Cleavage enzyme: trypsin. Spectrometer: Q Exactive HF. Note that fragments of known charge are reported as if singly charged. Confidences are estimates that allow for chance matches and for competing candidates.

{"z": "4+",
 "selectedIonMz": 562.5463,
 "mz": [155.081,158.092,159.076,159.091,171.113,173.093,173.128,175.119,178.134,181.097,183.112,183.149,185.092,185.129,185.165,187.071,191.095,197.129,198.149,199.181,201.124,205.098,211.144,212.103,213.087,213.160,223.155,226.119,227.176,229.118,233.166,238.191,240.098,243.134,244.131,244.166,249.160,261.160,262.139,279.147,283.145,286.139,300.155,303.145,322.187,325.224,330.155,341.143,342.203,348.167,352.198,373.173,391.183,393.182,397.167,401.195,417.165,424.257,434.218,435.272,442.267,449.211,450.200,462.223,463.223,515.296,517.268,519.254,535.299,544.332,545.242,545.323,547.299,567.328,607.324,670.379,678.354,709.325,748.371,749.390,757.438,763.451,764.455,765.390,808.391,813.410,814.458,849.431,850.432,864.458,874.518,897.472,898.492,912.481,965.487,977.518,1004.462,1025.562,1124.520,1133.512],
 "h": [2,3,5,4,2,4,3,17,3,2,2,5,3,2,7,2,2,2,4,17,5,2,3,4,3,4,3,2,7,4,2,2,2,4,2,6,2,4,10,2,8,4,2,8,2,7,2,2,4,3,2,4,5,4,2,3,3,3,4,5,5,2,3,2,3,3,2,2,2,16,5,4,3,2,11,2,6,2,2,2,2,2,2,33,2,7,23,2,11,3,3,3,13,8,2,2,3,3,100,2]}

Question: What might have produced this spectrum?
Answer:
1) VLDKDGNAVLEQTVSAGDIFR: 0.99

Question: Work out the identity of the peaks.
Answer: 158.092: y1-17, 175.119: y1, 185.165: a2, 213.160: b2, 286.139: int(GDI), 322.187: y2, 342.203: int(VLE), 435.272: y3, 607.324: y5, 678.354: y6, 748.371: y7-17, 765.390: y7, 813.410: b8, 849.431: b17^2, 864.458: y8, 912.481: b9, 1025.562: b10

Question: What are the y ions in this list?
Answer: y1, y2, y3, y5, y6, y7 and y8.

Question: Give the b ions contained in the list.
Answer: b2, b8, b9, b10 and b17.